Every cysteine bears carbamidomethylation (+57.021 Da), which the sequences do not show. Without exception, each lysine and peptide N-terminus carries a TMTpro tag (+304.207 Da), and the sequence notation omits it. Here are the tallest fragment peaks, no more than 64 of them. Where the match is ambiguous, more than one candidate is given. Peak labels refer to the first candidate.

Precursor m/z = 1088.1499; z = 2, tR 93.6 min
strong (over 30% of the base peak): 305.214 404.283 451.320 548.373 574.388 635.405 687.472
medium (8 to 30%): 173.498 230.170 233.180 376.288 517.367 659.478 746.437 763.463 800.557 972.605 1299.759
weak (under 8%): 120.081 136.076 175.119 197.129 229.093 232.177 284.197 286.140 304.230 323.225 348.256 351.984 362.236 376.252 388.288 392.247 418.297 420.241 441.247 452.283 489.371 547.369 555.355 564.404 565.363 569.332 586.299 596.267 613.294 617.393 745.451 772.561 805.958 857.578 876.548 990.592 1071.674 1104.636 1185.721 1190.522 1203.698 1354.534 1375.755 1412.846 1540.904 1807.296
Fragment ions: 451.320 -> y1 +K, 548.373 -> y2 +P, 635.405 -> y3 +S, 763.463 -> y4 +Q, 876.548 -> y5 +I, 990.592 -> y6 +N, 1104.636 -> y7 +N, 1203.698 -> y8 +V, 1375.755 -> y10 +GD, 404.283 -> b1 +V, 517.367 -> b2 +L, 574.388 -> b3 +G, 687.472 -> b4 +I, 800.557 -> b5 +L, 857.578 -> b6 +G, 972.605 -> b7 +D, 1071.674 -> b8 +V, 1185.721 -> b9 +N, 1299.759 -> b10 +N, 1412.846 -> b11 +I, 1540.904 -> b12 +Q, 617.393 -> y3-H2O, 745.451 -> y4-H2O, 746.437 -> y4-NH3, 376.288 -> a1, 489.371 -> a2, 659.478 -> a4, 772.561 -> a5, 229.093 -> internal NN, 284.197 -> internal LGI, 286.140 -> internal LGD, 441.247 -> internal VNNI, 305.214 -> whole tag
Leading candidate: VLGILGDVNNIQSPK (confidence 99%)
Elemental formula: C85[13C]14H169N21[15N]4O28; Theoretical neutral mass: 2174.2920 Da; Share of listed intensity explained: 79%; From protein: Ral GTPase-activating protein subunit alpha-2 (Ralgapa2, P86411); Order not shown by the fragments: none

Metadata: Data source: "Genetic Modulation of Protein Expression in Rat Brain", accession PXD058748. Organism: Rattus norvegicus. Sample conditions: material: whole brain. Digestion: trypsin. These are HCD spectra acquired on Orbitrap Fusion.